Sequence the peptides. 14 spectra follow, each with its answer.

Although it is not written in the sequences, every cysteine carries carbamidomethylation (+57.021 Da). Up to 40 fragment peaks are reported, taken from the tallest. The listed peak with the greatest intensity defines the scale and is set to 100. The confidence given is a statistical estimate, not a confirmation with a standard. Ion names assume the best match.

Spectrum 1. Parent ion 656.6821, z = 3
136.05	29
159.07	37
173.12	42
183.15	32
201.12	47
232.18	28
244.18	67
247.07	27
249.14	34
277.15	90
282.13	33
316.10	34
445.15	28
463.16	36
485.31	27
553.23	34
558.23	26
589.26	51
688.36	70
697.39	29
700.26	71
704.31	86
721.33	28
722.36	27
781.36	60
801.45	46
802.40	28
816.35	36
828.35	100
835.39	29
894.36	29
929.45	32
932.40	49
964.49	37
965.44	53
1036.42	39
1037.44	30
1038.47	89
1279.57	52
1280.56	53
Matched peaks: {"244.18": "y2", "485.31": "y4", "801.45": "y7", "964.49": "y8", "1279.57": "y11", "835.39": "y14++", "201.12": "b2", "183.15": "b2-H2O", "282.13": "b3-H2O", "558.23": "b5-H2O", "173.12": "a2", "136.05": "imm Y", "802.40": "y7 isotope"}
Sequence: ISVFEISDIYNSDKLPK
Assignment confidence: 90%
Modified residues: none | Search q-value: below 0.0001 | Protein match: Lysozyme (Tery_4180, Q10X39)

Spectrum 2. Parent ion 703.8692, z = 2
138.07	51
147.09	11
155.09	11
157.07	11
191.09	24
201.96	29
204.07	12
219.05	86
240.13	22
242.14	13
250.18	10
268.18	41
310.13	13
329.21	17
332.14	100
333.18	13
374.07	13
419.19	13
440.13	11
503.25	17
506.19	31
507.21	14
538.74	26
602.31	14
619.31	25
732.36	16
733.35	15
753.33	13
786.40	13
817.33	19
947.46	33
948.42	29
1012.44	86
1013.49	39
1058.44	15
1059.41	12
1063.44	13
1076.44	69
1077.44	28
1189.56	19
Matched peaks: {"147.09": "y1", "204.07": "y2", "419.19": "y4", "506.19": "y5", "619.31": "y6", "310.13": "y6++", "732.36": "y7", "947.46": "y9", "538.74": "y10++", "219.05": "b2", "332.14": "b3", "602.31": "y6-NH3", "1058.44": "y10-NH3", "191.09": "a2", "1059.41": "y10-NH3 isotope"}
Sequence: AM[Oxidation]LQSQLLSNTGK
Assignment confidence: 99%
Modified residues: oxidation on M2 | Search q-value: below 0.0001 | Protein match: Coproporphyrinogen III oxidase (Tery_2218, Q112X7)

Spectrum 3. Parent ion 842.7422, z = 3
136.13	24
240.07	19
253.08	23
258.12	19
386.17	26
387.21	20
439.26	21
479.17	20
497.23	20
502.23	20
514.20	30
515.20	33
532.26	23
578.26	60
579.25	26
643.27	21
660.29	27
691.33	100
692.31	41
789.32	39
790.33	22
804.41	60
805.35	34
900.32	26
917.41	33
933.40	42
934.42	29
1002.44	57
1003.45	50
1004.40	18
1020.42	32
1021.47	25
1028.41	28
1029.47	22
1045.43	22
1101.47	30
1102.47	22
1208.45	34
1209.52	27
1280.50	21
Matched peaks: {"532.26": "y4", "660.29": "y5", "789.32": "y6", "917.41": "y7", "1045.43": "y8", "1208.45": "y9", "253.08": "b2", "479.17": "b4", "240.07": "b4++", "578.26": "b5", "691.33": "b6", "804.41": "b7", "933.40": "b8", "1020.42": "b9", "258.12": "y2-H2O", "386.17": "y3-H2O", "514.20": "y4-H2O", "515.20": "y4-NH3", "643.27": "y5-NH3", "900.32": "y7-NH3", "1028.41": "y8-NH3", "1002.44": "b9-H2O", "136.13": "imm Y", "579.25": "b5 isotope", "692.31": "b6 isotope", "790.33": "y6 isotope", "934.42": "b8 isotope", "1021.47": "b9 isotope", "1029.47": "y8-NH3 isotope", "1209.52": "y9 isotope"}
Sequence: DHPEVIIESVQAYQQEQQQEK
Assignment confidence: 99%
Modified residues: none | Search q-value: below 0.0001 | Protein match: DSBA oxidoreductase (Tery_2607, Q111M2)

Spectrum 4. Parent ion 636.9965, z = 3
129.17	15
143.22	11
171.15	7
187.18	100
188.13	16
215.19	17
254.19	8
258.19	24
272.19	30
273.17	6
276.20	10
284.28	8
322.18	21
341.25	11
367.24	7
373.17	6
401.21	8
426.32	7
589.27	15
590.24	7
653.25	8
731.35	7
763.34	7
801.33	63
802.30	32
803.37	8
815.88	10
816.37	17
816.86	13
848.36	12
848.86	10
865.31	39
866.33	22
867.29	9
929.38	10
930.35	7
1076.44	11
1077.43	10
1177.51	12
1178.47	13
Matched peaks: {"322.18": "y2", "653.25": "y5", "865.31": "y7", "763.34": "y13++", "215.19": "b2", "272.19": "b3", "254.19": "b3-H2O", "367.24": "b4-H2O", "187.18": "a2", "848.36": "y7-NH3 or y15++", "866.33": "y7 isotope"}
Sequence: TIGLLGLTFKPDTDDM[Oxidation]R
Assignment confidence: 90%
Modified residues: oxidation on M16 | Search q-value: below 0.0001 | Protein match: UDP-glucose 6-dehydrogenase (Tery_2477, Q111Y8)

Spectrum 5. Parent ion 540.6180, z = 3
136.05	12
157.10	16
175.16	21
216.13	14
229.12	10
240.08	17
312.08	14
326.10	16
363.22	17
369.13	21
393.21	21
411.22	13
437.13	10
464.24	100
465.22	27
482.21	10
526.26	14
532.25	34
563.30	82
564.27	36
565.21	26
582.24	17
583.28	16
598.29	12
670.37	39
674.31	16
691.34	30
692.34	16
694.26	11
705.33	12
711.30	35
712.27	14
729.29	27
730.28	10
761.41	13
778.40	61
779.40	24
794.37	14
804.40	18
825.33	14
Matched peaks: {"175.16": "y1", "393.21": "y3", "464.24": "y4", "563.30": "y5", "691.34": "y6", "778.40": "y7", "729.29": "b6", "157.10": "y1-H2O", "674.31": "y6-NH3", "761.41": "y7-NH3", "240.08": "b2-NH3", "369.13": "b3-NH3", "482.21": "b4-NH3", "582.24": "b5-H2O", "711.30": "b6-H2O", "229.12": "a2 or y2-NH3", "564.27": "y5 isotope", "692.34": "y6 isotope", "730.28": "b6 isotope", "779.40": "y7 isotope"}
Sequence: QQELTEISQVAFAR
Assignment confidence: 99%
Modified residues: none | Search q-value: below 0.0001 | Protein match: Taurine dioxygenase (Tery_3110, Q10ZT1)

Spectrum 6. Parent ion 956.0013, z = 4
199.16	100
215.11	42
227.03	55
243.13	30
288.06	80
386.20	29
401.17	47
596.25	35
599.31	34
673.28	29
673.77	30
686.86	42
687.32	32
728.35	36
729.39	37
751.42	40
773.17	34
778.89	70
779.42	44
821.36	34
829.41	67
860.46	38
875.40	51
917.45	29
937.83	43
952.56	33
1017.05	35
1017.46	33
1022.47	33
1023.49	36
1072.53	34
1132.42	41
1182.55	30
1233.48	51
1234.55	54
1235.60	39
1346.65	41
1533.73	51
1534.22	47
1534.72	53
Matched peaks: {"386.20": "y3", "599.31": "y5", "728.35": "y6", "875.40": "y7", "1132.42": "y9", "1233.48": "y10", "1346.65": "y11", "673.77": "y11++", "686.86": "y17+++", "1533.73": "y27++", "1022.47": "y27+++", "227.03": "b2", "1023.49": "b10-H2O", "199.16": "a2"}
Sequence: IITGEIEPTSGEVIRPANLHIAYLTQEFEVNPNR
Assignment confidence: 90%
Modified residues: none | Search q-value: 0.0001 | Protein match: ABC transporter related (Tery_3394, Q10Z29)

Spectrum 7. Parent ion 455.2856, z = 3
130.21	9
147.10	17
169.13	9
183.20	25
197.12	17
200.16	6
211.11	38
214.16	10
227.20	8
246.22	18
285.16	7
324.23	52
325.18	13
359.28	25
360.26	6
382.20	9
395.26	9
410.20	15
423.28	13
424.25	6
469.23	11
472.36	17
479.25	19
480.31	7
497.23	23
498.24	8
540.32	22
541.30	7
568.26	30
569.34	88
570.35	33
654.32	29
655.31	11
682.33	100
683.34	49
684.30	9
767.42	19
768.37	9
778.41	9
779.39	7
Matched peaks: {"147.10": "y1", "246.22": "y2", "359.28": "y3", "472.36": "y4", "569.34": "y5", "214.16": "b2", "410.20": "b4", "497.23": "b5", "568.26": "b6", "682.33": "b7", "479.25": "b5-H2O", "778.41": "b8-NH3", "382.20": "a4", "654.32": "y12++ or a7", "360.26": "y3 isotope", "498.24": "b5 isotope", "570.35": "y5 isotope", "683.34": "b7 isotope"}
Sequence: GRPVSANLPILVK
Assignment confidence: 99%
Modified residues: none | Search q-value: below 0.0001 | Protein match: Ferredoxin thioredoxin reductase, alpha chain (Tery_1949, Q113X2)

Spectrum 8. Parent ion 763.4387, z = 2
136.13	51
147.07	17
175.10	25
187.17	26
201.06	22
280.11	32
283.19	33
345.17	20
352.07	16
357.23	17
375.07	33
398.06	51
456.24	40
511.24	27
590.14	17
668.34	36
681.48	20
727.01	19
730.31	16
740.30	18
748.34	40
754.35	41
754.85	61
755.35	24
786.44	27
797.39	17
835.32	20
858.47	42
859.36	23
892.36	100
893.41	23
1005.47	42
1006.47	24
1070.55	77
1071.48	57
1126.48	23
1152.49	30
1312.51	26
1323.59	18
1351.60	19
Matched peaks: {"175.10": "y1", "858.47": "y7", "1070.55": "y9", "187.17": "b2", "456.24": "b4", "668.34": "b6", "797.39": "b7", "1351.60": "b12", "511.24": "y4-H2O", "892.36": "b8-H2O", "754.85": "parent-H2O++", "859.36": "y7 isotope", "1071.48": "y9 isotope"}
Sequence: VSIRPDEISQIIR
Assignment confidence: 90%
Modified residues: none | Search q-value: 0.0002 | Protein match: ATP synthase subunit alpha (atpA, Q112Z6)

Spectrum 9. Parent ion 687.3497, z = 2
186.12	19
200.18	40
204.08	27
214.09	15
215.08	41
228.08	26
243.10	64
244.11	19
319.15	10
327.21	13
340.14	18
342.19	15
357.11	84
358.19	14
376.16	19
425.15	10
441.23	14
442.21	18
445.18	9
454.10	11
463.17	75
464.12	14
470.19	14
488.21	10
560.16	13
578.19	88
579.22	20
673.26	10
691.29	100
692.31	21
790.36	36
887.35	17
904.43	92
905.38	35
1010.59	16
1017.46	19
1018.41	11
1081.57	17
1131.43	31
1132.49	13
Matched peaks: {"204.08": "y2", "319.15": "y3", "376.16": "y4", "463.17": "y5", "578.19": "y6", "691.29": "y7", "790.36": "y8", "904.43": "y9", "1017.46": "y10", "1131.43": "y11", "243.10": "b2", "357.11": "b3", "470.19": "b4", "186.12": "y2-H2O", "445.18": "y5-H2O", "560.16": "y6-H2O", "673.26": "y7-H2O", "887.35": "y9-NH3", "340.14": "b3-NH3", "215.08": "a2", "442.21": "a4", "358.19": "b3 isotope", "464.12": "y5 isotope", "579.22": "y6 isotope", "692.31": "y7 isotope", "905.38": "y9 isotope", "1018.41": "y10 isotope", "1132.49": "y11 isotope"}
Sequence: LENINVIDSGDGK
Assignment confidence: 99%
Modified residues: none | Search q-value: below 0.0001 | Protein match: Band 7 protein (Tery_0314, Q119N4)

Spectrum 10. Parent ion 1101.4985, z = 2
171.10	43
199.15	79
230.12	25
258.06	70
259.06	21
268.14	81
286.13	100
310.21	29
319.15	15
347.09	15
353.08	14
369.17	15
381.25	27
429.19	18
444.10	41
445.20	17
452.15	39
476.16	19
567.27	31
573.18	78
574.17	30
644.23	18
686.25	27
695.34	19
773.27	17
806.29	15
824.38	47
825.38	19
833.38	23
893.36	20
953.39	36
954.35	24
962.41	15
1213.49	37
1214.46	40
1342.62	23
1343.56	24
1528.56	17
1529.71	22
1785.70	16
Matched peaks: {"310.21": "y2", "381.25": "y3", "452.15": "y4", "567.27": "y5", "695.34": "y6", "824.38": "y7", "953.39": "y8", "1213.49": "y10", "1342.62": "y11", "1528.56": "y12", "1785.70": "y14", "893.36": "y14++", "199.15": "b2", "286.13": "b3", "806.29": "y7-H2O", "268.14": "b3-H2O", "171.10": "a2", "258.06": "a3", "825.38": "y7 isotope", "954.35": "y8 isotope", "1343.56": "y11 isotope"}
Sequence: VVSMPCWELFEEQDAAYK
Assignment confidence: 99%
Modified residues: only the fixed ones | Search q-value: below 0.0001 | Protein match: Transketolase (Tery_0450, Q119B5)

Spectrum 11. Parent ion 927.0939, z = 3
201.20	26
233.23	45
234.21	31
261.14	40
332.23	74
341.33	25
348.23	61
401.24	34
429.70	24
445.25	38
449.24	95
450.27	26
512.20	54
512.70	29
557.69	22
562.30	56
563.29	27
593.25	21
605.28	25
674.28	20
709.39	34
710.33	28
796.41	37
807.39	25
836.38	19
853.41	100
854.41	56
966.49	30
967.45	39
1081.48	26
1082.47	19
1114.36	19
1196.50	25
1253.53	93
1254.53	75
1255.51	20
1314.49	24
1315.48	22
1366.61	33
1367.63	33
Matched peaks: {"348.23": "y3", "449.24": "y4", "562.30": "y5", "709.39": "y6", "796.41": "y7", "853.41": "y8", "966.49": "y9", "1081.48": "y10", "1196.50": "y11", "1253.53": "y12", "1366.61": "y13", "261.14": "b2", "332.23": "b3", "445.25": "b4", "605.28": "b5", "807.39": "b7", "967.45": "b8", "1114.36": "b9", "557.69": "b9++", "593.25": "b10++", "1314.49": "b11", "836.38": "y8-NH3", "233.23": "a2", "450.27": "y4 isotope", "563.29": "y5 isotope", "854.41": "y8 isotope", "1082.47": "y10 isotope", "1254.53": "y12 isotope", "1315.48": "b11 isotope", "1367.63": "y13 isotope"}
Sequence: M[Oxidation]IALCTTCM[Oxidation]AEVIGDDLGSFITNSK
Assignment confidence: 99%
Modified residues: oxidation on M1 and oxidation on M9 | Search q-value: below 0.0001 | Protein match: Nitrogenase molybdenum-iron protein beta chain (nifK, O84930)

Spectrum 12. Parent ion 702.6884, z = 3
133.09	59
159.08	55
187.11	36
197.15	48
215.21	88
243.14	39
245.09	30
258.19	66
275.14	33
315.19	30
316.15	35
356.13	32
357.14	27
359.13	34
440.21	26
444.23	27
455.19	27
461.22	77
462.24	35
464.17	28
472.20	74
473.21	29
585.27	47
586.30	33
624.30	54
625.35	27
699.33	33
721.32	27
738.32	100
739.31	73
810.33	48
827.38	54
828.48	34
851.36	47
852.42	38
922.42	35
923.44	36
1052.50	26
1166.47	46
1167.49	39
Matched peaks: {"275.14": "y2", "461.22": "y3", "624.30": "y4", "738.32": "y5", "851.36": "y6", "922.42": "y7", "1166.47": "y9", "215.21": "b2", "472.20": "b4", "585.27": "b5", "699.33": "b6", "827.38": "b7", "721.32": "y5-NH3", "455.19": "b4-NH3", "810.33": "b7-NH3", "187.11": "a2", "315.19": "a3", "444.23": "y3-NH3 or a4", "159.08": "imm W", "473.21": "b4 isotope", "625.35": "y4 isotope", "828.48": "b7 isotope", "1167.49": "y9 isotope"}
Sequence: ITQELNQLDEAINYWQK
Assignment confidence: 99%
Modified residues: none | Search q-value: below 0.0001 | Protein match: Methyltransferase FkbM family (Tery_1251, Q116H8)

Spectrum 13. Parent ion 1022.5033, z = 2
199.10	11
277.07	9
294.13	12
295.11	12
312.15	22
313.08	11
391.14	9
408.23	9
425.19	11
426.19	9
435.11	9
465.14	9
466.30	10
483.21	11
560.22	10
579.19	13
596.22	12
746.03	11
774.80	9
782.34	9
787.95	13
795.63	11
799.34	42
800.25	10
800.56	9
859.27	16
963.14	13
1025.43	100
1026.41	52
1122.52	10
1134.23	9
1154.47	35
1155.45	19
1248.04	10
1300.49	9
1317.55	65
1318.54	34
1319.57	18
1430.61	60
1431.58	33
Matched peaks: {"799.34": "y7", "1025.43": "y9", "1154.47": "y10", "1317.55": "y11", "1430.61": "y12", "782.34": "y7-NH3", "1300.49": "y11-NH3", "483.21": "b5-H2O", "596.22": "b6-H2O", "800.25": "y7 isotope", "1026.41": "y9 isotope", "1155.45": "y10 isotope", "1318.54": "y11 isotope", "1431.58": "y12 isotope"}
Sequence: STNPTIIYEPEPLNGNER
Assignment confidence: 90%
Modified residues: none | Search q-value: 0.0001 | Protein match: Hemolysin-type calcium-binding region (Tery_1355, Q116A6)

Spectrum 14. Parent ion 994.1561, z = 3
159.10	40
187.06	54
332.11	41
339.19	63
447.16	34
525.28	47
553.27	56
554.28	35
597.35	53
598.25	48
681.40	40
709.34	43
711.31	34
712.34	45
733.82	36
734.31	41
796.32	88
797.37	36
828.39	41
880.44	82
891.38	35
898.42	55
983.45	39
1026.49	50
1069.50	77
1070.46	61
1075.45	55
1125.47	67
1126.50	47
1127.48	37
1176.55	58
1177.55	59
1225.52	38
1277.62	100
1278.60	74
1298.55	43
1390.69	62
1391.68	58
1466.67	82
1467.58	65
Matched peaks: {"597.35": "y5", "712.34": "y6", "898.42": "y8", "1026.49": "y9", "1125.47": "y10", "1298.55": "y24++", "187.06": "b2", "1075.45": "b12", "159.10": "a2", "1126.50": "y10 isotope"}
Sequence: GEGAAM[Oxidation]M[Oxidation]PIAGGELTPIQVVQADDTAHLR
Assignment confidence: 90%
Modified residues: oxidation on M6 and oxidation on M7 | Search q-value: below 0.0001 | Protein match: 3'(2'),5'-bisphosphate nucleotidase (Tery_1792, Q114M3)

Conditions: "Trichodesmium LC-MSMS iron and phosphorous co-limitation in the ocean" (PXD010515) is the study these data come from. Sample organism: Trichodesmium erythraeum IMS101. Sample conditions: strain: IMS101. Cleaved with trypsin. For these measurements the instrument was Orbitrap Fusion. MS2 resolution: low (0.5 m/z tolerance).